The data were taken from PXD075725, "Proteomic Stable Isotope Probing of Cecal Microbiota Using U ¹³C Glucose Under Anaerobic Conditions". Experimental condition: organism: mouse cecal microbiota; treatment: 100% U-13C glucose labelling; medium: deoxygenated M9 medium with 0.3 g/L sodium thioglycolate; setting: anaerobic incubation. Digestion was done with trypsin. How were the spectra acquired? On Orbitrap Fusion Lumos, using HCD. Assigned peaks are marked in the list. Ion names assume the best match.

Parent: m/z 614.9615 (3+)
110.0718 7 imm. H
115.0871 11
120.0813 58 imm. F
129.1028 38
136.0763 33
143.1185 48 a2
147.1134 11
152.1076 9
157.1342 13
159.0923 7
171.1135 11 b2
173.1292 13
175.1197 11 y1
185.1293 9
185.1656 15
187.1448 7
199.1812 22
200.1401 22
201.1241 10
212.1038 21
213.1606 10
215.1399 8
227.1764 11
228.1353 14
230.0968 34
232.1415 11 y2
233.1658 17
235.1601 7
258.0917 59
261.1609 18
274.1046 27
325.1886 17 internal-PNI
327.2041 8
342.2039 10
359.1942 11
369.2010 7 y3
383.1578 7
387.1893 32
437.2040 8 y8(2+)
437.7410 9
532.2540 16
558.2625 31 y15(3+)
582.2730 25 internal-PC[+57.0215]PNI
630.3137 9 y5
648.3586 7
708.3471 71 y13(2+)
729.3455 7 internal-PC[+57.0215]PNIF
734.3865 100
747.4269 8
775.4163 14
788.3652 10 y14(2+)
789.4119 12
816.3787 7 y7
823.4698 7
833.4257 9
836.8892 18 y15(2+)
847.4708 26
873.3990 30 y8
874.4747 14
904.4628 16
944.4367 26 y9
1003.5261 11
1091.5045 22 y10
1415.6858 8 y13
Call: GLPC[+57.0215]PNIFAGGENFHGR (confidence 99%)
Mods: carbamidomethylation on C4
Formula: C81H119N25O23S
Intensity explained: 37%
Bonds covered: 11 of 16
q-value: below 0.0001